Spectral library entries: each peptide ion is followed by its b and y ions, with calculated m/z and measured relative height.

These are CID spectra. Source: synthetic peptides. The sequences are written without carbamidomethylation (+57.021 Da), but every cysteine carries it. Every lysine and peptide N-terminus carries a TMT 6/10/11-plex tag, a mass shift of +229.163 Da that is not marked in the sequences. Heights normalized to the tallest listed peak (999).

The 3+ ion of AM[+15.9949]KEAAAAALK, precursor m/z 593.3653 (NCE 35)
301.207 110 b1
376.276 519 y1
387.258 30 y6(2+)
403.254 50 b3(2+)
422.776 30 y7(2+)
448.243 30 b2
467.775 210 b4(2+)
487.298 10 y8(2+)
489.360 609 y2
503.294 280 b5(2+)
538.812 619 b6(2+)
560.397 739 y3
574.331 999 b7(2+)
609.849 839 b8(2+)
631.434 500 y4
645.368 699 b9(2+)
665.927 90 y9(2+)
701.910 390 b10(2+)
702.471 659 y5
739.444 120 y10(2+)
773.508 340 y6
805.501 20 b3
844.545 240 y7
934.543 20 b4
973.588 40 y8
1005.580 10 b5
1076.617 10 b6

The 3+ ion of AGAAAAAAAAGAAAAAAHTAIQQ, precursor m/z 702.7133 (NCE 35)
275.135 50 y2
388.219 30 y3
661.844 20 y15(2+)
768.400 20 y7
773.918 40 b18(2+)
803.918 10 y19(2+)
824.442 10 b19(2+)
839.437 40 y8
855.489 10 b9
859.960 430 b20(2+)
910.474 10 y9
916.502 999 b21(2+)
980.532 350 b22(2+)
981.511 80 y10

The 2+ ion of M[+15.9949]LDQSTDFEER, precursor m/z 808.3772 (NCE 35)
304.162 166 y2
580.273 999 y4
605.317 500 b3
1011.438 833 y8
1036.482 500 b7
1239.549 166 y10
1312.593 166 b9

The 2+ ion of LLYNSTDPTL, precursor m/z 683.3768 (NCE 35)
233.150 20 y2
330.202 460 y3
343.254 20 b1
445.229 60 y4
456.338 30 b2
546.277 20 y5
619.402 80 b3
633.309 60 y6
733.445 40 b4
747.352 60 y7
820.477 30 b5
910.415 20 y8
921.524 100 b6
1023.499 20 y9
1036.551 999 b7

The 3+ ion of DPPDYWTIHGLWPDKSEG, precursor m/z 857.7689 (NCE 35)
345.197 210 b1
431.229 20 y6(2+)
442.250 20 b2
524.269 10 y7(2+)
649.372 420 y4
654.330 280 b4
677.851 579 y10(2+)
706.346 999 b10(2+)
734.393 60 y11(2+)
762.888 979 b11(2+)
764.399 350 y5
784.917 50 y12(2+)
817.393 130 b5
861.452 160 y6
877.957 10 y13(2+)
904.454 30 b13(2+)
959.488 220 y14(2+)
961.967 160 b14(2+)
1003.472 60 b6
1017.002 20 y15(2+)
1047.531 509 y7
1065.528 20 y16(2+)
1104.520 130 b7
1114.055 430 y17(2+)
1160.615 130 y8
1217.604 719 b8
1354.663 130 b9

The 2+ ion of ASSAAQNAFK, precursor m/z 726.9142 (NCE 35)
301.207 91 b1
376.276 605 y1
388.239 121 b2
475.271 151 b3
489.782 151 y7(2+)
523.344 212 y2
533.298 61 y8(2+)
546.308 363 b4
594.381 242 y3
617.346 303 b5
708.424 999 y4
745.404 394 b6
836.483 151 y5
859.447 182 b7
907.520 272 y6
930.484 182 b8
978.557 212 y7
1065.589 121 y8
1077.553 394 b9
1152.621 182 y9

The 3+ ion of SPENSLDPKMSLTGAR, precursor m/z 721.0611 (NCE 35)
317.202 20 b1
543.298 20 b3
595.350 999 y9(2+)
652.863 10 y10(2+)
657.341 20 b4
809.943 20 y13(2+)
922.991 50 y15(2+)
972.484 310 b7
1189.693 10 y9